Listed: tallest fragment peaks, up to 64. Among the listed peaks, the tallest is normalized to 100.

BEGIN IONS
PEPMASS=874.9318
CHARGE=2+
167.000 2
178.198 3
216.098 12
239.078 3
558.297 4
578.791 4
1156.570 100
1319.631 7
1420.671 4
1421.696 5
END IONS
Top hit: SGALTYPASSQQSPAQR (probable, 90%)
Modifications: none
Molecular formula: C73H117N23O27
Calculated monoisotopic mass: 1747.8489 Da
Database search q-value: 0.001
Protein: Hsp70-binding protein 1 (LOC113495605, A0A7E5VPK9)
Organism: Trichoplusia ni
Neutral mass: 1747.849 Da
Order taken from the database: S1-A3, P7-Q12, S13-R17
Ion assignments:
* 216.098 = b3+
* 558.297 = y5+
* 578.791 = y11++
* 1156.570 = y11+
* 1319.631 = y12+
* 1420.671 = y13+

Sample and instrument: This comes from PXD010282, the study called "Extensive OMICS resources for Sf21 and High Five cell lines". The study covers Spodoptera frugiperda and Trichoplusia ni. The sample: strain: High Five; material: cells; extract: tryptic peptides, high pH reversed-phase prefractionated; method: MaxQuant Andromeda peak list, HCD FTMS. Proteolytic enzyme: trypsin. Fragments with a clear isotope pattern were recalculated as singly charged ions.